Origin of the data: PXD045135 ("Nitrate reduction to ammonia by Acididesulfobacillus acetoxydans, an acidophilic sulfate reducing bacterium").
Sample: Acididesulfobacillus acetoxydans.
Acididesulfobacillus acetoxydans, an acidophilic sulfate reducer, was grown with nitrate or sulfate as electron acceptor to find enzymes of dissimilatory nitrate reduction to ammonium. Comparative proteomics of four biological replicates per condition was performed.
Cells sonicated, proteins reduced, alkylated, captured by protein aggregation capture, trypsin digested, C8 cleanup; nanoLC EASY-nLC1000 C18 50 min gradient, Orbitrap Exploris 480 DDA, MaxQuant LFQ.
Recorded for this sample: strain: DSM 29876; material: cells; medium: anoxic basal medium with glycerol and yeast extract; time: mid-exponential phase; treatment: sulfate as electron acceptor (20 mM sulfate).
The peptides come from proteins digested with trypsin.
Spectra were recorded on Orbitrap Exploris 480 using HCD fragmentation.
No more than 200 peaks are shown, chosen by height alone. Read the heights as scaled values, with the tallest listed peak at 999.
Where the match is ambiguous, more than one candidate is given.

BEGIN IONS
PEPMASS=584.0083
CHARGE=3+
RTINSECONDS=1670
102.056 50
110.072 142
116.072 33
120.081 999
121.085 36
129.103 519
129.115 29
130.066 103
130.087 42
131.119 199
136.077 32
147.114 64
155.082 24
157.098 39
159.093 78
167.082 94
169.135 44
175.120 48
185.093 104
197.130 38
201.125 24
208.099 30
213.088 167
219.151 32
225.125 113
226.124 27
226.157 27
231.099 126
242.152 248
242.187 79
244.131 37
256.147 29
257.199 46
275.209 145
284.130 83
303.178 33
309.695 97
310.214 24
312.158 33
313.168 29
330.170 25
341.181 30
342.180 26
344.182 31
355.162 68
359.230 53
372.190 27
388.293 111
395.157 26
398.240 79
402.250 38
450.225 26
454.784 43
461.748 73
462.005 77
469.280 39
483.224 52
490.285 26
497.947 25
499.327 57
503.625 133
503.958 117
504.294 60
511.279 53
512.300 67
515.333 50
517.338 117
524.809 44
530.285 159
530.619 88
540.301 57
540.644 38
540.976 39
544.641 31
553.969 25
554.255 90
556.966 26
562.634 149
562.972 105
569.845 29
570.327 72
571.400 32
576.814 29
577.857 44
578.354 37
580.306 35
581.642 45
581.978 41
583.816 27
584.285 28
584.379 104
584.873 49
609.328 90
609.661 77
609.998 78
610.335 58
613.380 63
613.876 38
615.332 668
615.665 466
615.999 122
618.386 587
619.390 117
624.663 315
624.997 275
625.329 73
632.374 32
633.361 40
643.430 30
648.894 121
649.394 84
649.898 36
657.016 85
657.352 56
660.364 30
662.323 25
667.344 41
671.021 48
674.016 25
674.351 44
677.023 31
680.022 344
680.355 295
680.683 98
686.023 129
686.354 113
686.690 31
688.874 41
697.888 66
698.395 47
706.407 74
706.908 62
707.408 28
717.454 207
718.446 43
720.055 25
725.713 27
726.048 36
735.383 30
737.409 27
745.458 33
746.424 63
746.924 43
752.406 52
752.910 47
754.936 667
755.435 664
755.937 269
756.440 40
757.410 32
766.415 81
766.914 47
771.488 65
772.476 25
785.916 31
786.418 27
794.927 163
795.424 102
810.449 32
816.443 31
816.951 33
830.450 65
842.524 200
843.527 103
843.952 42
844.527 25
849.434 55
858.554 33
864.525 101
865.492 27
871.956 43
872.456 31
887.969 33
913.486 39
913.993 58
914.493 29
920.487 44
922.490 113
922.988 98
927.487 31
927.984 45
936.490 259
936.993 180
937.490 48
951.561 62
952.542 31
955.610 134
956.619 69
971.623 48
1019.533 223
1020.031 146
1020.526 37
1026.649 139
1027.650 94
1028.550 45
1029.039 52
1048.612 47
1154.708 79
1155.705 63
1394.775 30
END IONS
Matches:
* IQPDAAQAIAQKLVQR | near certain, 99%
PTMs: none
Chemical formula: C76H132N24O23
Theoretical neutral mass: 1748.9897 Da
Precursor error: +7.6 ppm
Intensity explained: 25%
Bond coverage: 14 of 15
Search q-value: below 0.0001
Neutral mass: 1749.003 Da
Peak annotations:
y14^2 754.94
y14^2+i 755.44
y14^2+2i 755.94
b2 242.15
y7 842.52
y9 1026.65
y8 955.61
y14^3 503.63
y12^2 648.89
y14^3+i 503.96
b2-NH3 225.13
y7+i 843.53
y9+i 1027.65
y12^2+i 649.39
y10 1154.71
y13^2 706.41
y8+i 956.62
internal-PDAA 355.16
y13-NH3^2 697.89
y6 771.49
y14-NH3^2 746.42
y11^2 613.38
y10+i 1155.71
y13^2+i 706.91
y14^3+2i 504.29
internal-PDAAQ 483.22
y4 515.33
y1 175.12
y13-NH3^2+i 698.40
y10^2 577.86
y14-NH3^2+i 746.92
y14^2+3i 756.44
y11^2+i 613.88
y3 402.25
y10^2+i 578.35
y12^2+2i 649.90
y2 303.18
y15-NH3^2 810.45
y5 643.43
y13-NH3 1394.78
imm. R 129.12
y13^2+2i 707.41
internal-AAQA 342.18
y7+2i 844.53